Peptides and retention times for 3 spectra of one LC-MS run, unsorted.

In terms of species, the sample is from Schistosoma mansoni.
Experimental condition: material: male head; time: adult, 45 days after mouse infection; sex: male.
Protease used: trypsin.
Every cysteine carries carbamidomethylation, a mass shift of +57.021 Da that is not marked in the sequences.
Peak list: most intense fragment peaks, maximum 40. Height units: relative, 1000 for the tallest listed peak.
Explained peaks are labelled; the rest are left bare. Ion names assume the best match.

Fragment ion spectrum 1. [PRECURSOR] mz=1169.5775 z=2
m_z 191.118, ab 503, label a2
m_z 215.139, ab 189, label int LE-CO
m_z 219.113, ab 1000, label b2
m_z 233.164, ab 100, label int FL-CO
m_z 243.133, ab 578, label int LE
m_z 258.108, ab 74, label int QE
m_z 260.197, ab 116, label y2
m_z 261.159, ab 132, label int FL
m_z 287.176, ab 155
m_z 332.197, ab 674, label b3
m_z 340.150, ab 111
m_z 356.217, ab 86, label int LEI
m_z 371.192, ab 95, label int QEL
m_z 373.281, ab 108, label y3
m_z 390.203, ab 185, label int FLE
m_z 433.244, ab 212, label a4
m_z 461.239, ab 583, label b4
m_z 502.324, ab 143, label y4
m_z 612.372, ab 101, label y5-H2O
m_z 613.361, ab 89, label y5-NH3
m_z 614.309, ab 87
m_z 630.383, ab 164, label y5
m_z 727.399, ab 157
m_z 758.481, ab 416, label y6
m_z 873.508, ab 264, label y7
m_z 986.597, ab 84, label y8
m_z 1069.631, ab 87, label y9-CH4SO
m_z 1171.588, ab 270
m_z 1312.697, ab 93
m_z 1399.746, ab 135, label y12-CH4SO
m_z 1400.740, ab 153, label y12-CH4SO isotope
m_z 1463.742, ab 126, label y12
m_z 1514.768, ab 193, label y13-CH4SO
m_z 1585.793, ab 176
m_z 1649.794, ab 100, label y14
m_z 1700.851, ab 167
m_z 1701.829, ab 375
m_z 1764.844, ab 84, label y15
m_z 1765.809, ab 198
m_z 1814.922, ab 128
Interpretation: AFLEIDADSNEM(ox)IDKQELIK
ID confidence: confident
Retention time: 124.4 min

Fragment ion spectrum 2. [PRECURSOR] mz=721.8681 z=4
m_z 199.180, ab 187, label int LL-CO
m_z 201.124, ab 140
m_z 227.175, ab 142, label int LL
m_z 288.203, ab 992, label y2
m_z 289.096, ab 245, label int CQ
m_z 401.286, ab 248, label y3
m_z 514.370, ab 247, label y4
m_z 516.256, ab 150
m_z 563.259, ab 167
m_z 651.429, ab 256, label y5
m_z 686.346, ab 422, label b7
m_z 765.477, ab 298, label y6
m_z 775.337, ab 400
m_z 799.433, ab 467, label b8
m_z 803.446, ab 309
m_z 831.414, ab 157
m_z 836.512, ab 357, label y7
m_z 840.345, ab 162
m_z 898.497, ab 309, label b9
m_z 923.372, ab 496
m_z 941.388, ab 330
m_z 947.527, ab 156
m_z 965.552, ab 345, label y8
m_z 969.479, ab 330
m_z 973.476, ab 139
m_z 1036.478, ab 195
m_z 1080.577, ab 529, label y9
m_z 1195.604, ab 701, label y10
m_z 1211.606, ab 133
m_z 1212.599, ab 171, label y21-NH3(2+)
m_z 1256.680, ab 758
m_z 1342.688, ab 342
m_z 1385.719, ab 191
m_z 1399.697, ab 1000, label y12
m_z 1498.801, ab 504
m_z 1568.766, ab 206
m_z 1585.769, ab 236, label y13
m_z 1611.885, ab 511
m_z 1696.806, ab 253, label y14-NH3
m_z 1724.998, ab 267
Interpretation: VKDTGANLVICQWGFDDEANHLLLR
ID confidence: confident
Retention time: 155.0 min

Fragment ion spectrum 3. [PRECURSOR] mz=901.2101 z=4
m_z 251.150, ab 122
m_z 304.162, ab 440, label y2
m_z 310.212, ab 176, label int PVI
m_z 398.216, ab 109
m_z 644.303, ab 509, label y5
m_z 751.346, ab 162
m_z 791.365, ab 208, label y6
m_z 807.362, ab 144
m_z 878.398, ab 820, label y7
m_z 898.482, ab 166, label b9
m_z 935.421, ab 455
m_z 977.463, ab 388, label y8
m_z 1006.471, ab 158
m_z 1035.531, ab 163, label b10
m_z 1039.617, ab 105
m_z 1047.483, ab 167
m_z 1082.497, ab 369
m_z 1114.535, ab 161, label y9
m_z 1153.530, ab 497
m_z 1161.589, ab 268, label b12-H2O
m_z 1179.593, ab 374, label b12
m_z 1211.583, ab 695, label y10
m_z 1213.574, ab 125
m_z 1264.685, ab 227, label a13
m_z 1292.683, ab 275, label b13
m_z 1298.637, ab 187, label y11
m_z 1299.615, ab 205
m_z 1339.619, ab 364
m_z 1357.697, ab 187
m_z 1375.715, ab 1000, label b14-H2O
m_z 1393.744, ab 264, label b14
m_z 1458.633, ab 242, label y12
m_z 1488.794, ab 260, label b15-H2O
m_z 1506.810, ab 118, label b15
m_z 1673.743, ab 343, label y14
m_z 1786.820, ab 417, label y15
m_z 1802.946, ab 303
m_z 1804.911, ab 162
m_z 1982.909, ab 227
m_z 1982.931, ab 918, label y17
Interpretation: KVSCPVIGGHSGITILPVISQCSPHVSFPQDER
ID confidence: confident
Retention time: 134.4 min